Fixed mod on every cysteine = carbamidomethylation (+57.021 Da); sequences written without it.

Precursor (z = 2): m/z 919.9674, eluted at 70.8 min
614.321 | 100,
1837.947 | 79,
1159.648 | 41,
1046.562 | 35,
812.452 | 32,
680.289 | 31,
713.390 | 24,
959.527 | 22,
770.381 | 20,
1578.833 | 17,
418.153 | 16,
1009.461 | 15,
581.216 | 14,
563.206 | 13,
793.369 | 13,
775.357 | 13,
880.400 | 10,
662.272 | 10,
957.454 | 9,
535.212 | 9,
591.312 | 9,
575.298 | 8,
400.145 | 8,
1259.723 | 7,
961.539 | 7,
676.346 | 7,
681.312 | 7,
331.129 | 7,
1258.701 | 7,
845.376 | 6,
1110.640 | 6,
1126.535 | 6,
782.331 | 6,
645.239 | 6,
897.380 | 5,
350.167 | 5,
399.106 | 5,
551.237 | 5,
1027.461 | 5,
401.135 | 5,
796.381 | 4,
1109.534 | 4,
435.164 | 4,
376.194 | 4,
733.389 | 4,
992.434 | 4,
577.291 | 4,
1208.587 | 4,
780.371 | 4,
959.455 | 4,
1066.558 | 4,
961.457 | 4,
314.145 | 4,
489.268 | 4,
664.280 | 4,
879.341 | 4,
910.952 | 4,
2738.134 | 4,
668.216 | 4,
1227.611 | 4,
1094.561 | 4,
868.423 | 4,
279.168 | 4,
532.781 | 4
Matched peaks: y5 = 614.321, y6 +V = 713.390, y7 +V = 812.452, y8 +F = 959.527, y9 +S = 1046.562, y10 +I = 1159.648, y11 +V = 1258.701, b3 +SDQ = 331.129, b4 +S = 418.153, b5 +Y = 581.216, b6 +V = 680.289, b7 +I = 793.369, b8 +S = 880.400, b9 +F = 1027.461, b10 +V = 1126.535, b4-H2O = 400.145, b4-NH3 = 401.135, b5-H2O = 563.206, b6-H2O = 662.272, b7-H2O = 775.357, b9-H2O = 1009.461, b10-NH3 = 1109.534, b11-NH3 = 1208.587, prec-H2O++ = 910.952, internal SYV = 350.167
Candidates, best first:
1) SDQSYVISFVVPNQQK - very high, 99%
Formula: C82H127N21O27
Monoisotopic mass: 1837.9210 Da
Error: -0.4 ppm
Explained intensity: 59%
Cleavages seen: 9 of 15
Source protein: long-chain-fatty-acid--CoA ligase (ACSL4, F1MBW3)
Position in protein: 609-624
Taxon: Bos taurus
Neutral mass: 1837.920 Da

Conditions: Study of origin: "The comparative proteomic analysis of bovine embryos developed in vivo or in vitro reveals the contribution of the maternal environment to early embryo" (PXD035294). organism=Bos taurus. Digestion was done with trypsin. The peptides were measured on timsTOF.